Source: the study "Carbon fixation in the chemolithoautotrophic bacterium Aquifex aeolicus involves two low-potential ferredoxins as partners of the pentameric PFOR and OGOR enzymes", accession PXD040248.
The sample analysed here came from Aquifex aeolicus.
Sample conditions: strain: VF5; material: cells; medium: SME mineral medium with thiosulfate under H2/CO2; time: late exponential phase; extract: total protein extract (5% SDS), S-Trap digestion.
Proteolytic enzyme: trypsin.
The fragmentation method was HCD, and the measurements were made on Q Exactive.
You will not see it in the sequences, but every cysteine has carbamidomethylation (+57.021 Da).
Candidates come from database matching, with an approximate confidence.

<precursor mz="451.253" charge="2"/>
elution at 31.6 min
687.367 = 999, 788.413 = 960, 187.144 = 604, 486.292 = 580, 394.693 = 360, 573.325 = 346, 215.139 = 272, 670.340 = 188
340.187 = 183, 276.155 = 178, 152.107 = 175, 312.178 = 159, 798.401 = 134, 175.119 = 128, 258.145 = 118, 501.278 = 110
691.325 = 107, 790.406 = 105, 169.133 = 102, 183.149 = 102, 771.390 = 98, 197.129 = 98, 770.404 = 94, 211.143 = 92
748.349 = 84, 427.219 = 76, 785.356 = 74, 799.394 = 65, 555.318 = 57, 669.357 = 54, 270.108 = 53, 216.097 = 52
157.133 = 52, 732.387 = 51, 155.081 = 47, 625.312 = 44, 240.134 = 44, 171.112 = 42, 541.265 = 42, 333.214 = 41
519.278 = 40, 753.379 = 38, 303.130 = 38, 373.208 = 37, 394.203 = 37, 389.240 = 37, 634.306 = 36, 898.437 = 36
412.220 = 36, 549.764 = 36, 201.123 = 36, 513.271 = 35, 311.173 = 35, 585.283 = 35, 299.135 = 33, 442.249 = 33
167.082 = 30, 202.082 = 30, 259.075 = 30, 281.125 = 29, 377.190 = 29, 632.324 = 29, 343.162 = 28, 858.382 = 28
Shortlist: {"LTNSPIEK": "confident"}
Mods: none | Theoretical neutral mass: 900.4916 Da | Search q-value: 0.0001 | From protein: Ribose-phosphate pyrophosphokinase (prs, O67556) | Position in protein: 260-267 | Neutral mass: 900.491 Da | Residues the ladder does not order: E7-K8
Matched peaks:
183.149 → int(PI-CO)
187.144 → a2
197.129 → b2-H2O
202.082 → int(NS)
211.143 → int(PI)
215.139 → b2
216.097 → int(TN)
258.145 → y2-H2O
276.155 → y2
281.125 → int(NSP-H2O)
299.135 → int(NSP)
303.130 → int(TNS)
311.173 → b3-H2O
340.187 → int(PIE)
389.240 → y3
412.220 → int(NSPI)
427.219 → int(SPIE)
442.249 → prec-H2O 2+
486.292 → y4
513.271 → b5
555.318 → y5-H2O
573.325 → y5
669.357 → y6-H2O
670.340 → y6-NH3
687.367 → y6
770.404 → y7-H2O
771.390 → y7-NH3
788.413 → y7